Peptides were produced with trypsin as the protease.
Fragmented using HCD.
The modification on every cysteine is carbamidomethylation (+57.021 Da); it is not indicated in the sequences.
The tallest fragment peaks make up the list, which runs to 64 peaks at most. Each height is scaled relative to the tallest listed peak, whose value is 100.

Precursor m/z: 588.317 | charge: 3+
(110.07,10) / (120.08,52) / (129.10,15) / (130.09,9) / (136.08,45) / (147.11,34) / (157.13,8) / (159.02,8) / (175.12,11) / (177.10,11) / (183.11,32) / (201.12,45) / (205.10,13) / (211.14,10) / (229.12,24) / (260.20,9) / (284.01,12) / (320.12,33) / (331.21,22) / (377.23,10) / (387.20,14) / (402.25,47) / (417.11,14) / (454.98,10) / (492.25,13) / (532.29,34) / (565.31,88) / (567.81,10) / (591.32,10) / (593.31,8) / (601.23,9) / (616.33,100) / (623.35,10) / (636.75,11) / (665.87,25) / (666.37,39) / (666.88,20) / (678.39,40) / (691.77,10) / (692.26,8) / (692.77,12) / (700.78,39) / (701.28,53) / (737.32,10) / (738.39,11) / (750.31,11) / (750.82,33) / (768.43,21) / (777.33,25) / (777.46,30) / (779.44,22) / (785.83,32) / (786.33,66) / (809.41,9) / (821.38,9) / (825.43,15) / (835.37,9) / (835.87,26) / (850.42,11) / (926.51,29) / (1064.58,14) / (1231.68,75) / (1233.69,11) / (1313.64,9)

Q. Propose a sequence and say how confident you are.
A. LDGFVPAHFLGWYLK
Estimated probability: 99%
Alternative assignments: none close

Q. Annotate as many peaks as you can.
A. 110.07 immonium H, 120.08 immonium F, 129.10 y1-H2O, 130.09 y1-NH3, 136.08 immonium Y, 147.11 y1, 201.12 a2, 229.12 b2, 260.20 y2, 320.12 internal DGF, 532.29 y8^2+, 567.81 y9^2+, 616.33 y10^2+, 665.87 y11^2+, 666.37 y5, 779.44 y6, 825.43 y14^2+, 926.51 y7, 1231.68 y10